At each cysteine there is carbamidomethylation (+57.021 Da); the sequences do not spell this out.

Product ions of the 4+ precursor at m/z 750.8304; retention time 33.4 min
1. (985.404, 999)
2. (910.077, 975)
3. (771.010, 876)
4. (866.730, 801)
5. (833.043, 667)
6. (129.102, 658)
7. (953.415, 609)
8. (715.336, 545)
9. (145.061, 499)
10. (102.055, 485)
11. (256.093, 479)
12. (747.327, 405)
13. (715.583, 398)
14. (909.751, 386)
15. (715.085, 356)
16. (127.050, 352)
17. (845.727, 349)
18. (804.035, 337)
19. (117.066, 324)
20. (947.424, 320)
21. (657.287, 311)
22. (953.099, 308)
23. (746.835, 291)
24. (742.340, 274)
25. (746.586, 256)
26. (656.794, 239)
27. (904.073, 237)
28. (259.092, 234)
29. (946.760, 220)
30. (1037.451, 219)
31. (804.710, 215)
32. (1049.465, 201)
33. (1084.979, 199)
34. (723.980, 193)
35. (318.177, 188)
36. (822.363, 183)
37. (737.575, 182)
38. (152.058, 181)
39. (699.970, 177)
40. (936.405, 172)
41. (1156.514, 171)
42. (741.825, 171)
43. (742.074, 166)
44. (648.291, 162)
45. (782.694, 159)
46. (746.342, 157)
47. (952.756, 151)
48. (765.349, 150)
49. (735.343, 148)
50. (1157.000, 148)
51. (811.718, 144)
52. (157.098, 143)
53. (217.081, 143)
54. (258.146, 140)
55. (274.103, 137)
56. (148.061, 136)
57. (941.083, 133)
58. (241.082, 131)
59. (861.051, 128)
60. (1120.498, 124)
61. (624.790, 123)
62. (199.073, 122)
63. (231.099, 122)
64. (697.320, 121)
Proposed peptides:
* GSEETSVAAAKPSEDNDM(+15.99)KTNSSSQDNGK [almost certain, 99%]
Modifications: oxidation on M18; Molecular formula: C116H190N36O55S; Calculated mass: 2999.2898 Da; Precursor mass error: +0.9 ppm; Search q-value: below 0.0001
Fragment assignments:
102.055,immonium E
117.066,a2
127.050,b2-H2O
129.102,y1-H2O
145.061,b2
199.073,int SE-H2O
217.081,int SE
231.099,int ET
241.082,int EE-H2O
256.093,b3-H2O
258.146,int SVA
259.092,int EE
274.103,b3
318.177,y3
648.291,y6
656.794,y12++
699.970,y19+++
746.342,p-H2O++++
746.586,p-NH3++++
746.835,p-NH3++++ isotope
747.327,y21+++
771.010,y22+++
804.035,y23+++
822.363,y8
833.043,y24+++
866.730,y25+++
909.751,y26+++
936.405,y9
952.756,y27+++
953.415,y18-CH4SO++
985.404,y18++
1037.451,y10
1049.465,y19++
1084.979,y20++
1120.498,y21++

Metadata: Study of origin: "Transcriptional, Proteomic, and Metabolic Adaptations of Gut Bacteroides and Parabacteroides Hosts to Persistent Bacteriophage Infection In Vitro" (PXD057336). Proteins were cut into peptides with trypsin. The fragmentation method was HCD, and the measurements were made on Orbitrap Exploris 480.